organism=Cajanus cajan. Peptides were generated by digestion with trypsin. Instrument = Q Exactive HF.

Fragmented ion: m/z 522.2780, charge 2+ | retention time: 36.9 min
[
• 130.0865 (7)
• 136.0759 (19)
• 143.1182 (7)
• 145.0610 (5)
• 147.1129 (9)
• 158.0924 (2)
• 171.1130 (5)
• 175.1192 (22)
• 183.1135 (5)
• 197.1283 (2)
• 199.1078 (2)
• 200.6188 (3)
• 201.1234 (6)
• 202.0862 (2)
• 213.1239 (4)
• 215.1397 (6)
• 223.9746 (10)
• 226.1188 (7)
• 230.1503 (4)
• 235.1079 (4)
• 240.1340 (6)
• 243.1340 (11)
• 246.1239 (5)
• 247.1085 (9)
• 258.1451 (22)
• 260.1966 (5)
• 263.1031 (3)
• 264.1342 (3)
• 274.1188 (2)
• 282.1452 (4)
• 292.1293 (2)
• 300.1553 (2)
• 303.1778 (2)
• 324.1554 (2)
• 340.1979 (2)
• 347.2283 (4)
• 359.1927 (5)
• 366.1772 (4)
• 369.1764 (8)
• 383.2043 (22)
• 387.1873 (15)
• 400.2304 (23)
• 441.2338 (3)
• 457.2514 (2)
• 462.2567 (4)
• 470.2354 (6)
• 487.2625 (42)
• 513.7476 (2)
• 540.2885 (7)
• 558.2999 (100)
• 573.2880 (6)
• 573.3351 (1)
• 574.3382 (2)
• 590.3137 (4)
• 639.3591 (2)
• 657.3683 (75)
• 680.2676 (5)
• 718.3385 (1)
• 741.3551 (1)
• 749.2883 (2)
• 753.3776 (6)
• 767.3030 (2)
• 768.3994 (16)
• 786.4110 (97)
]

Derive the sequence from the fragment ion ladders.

Taking the precursor at m/z 522.2780 with its charge of 2+, we get a neutral mass of 1042.541 Da.

y ladder (C-terminus first), start = water + proton (19.018):
y1 175.1192: +156.1014 = R
y2 303.1778: +128.0586 = Q
y3 400.2304: +97.0526 = P
y4 487.2625: +87.0321 = S
y5 558.2999: +71.0374 = A
y6 657.3683: +99.0684 = V
y7 786.4110: +129.0427 = E
From the last y ion to the whole peptide (MH+): 257.14 = a gap (could be E + K, or R + T, in either order)

b ions, from the N-terminus, starting at a proton (1.007):
b2 145.0610: +144.0537 = a gap (could be G + S, in either order)
b3 258.1451: +113.0841 = L/I
b4 387.1873: +129.0422 = E

Result: [gap 144.0537]LEVASPQR, incomplete where a mass is shown. Read L as L or I.

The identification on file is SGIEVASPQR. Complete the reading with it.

Gap 144.0537 -> SG (144.053)
Peptide mass: 1042.541 Da (calculated).

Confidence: very high
Assigned peaks: {"int(GI-CO)": 143.12, "b2": 145.06, "y1-NH3": 158.09, "int(GI)": 171.11, "y1": 175.12, "int(IE-CO)": 215.14, "int(PQ)": 226.12, "a3": 230.15, "b3-H2O": 240.13, "int(IE)": 243.13, "b3": 258.15, "int(GIE-H2O)": 282.15, "int(GIE)": 300.16, "y2": 303.18, "a4": 359.19, "b4-H2O": 369.18, "y3-NH3": 383.20, "b4": 387.19, "y3": 400.23, "y4-NH3": 470.24, "y4": 487.26, "y5-H2O": 540.29, "y5": 558.30, "y6-H2O": 639.36, "y6": 657.37, "y7-H2O": 768.40, "y7": 786.41}